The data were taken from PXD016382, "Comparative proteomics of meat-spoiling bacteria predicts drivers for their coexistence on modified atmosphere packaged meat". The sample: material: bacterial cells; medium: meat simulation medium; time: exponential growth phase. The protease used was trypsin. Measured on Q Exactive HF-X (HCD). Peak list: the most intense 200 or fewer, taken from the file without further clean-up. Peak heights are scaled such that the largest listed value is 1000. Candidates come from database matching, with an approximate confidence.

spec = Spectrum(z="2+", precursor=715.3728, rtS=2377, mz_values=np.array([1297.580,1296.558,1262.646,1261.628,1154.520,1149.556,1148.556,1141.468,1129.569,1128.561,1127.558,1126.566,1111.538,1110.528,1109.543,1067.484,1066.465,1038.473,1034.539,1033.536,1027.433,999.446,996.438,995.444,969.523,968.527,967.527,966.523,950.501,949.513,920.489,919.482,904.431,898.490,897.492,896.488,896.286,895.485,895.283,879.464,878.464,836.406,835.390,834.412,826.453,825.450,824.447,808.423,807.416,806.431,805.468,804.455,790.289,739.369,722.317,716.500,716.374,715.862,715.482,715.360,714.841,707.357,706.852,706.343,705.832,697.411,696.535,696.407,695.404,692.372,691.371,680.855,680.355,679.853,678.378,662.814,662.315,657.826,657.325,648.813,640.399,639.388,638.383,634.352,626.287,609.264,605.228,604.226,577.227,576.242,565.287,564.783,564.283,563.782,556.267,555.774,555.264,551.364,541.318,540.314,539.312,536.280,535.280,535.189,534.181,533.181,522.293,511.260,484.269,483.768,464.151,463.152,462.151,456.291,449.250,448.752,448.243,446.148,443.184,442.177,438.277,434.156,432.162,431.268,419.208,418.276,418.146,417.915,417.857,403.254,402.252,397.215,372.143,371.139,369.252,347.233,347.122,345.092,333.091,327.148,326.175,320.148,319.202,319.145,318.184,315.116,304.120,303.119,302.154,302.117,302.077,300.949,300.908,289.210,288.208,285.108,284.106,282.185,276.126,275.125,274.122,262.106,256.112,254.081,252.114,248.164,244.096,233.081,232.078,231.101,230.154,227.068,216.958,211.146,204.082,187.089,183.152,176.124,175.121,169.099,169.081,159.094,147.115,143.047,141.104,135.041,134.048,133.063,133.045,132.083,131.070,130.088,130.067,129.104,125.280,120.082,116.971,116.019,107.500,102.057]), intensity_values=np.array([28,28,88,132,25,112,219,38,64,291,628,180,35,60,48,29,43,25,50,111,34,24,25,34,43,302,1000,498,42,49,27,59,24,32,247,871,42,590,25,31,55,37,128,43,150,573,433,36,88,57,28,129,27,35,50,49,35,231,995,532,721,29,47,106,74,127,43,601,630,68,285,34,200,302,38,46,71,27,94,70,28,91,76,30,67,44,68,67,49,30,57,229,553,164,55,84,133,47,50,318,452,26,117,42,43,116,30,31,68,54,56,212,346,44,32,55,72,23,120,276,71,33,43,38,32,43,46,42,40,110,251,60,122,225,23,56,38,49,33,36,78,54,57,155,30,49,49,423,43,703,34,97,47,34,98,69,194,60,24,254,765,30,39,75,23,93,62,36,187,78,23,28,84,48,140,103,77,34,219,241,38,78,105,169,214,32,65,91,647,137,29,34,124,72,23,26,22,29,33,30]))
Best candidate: APLDNDIGVSEATK - very likely, 90%
PTMs: none | Molecular formula: C60H100N16O24 | Calculated mass: 1428.7096 Da | Mass error: +15.0 ppm | Intensity explained: 12% | Bonds covered: 13 of 13 | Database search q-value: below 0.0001 | Neutral mass: 1428.731 Da | Order taken from the database: none
Ion assignments:
102.057  E immonium
129.104  y1-H2O
130.088  y1-NH3
141.104  a2
147.115  y1
169.099  b2
230.154  y2-H2O
248.164  y2
282.185  b3
319.202  y3
397.215  b4
448.243  y4
449.250  y4 M+1
511.260  b5
535.280  y5
536.280  y5 M+1
609.264  b6-NH3
626.287  b6
634.352  y6
679.853  y13++
680.355  y13++ M+1
680.855  y13++ M+2
691.371  y7
692.372  y7 M+1
739.369  b7
804.455  y8
919.482  y9
920.489  y9 M+1
1033.536  y10
1034.539  y10 M+1
1148.556  y11
1149.556  y11 M+1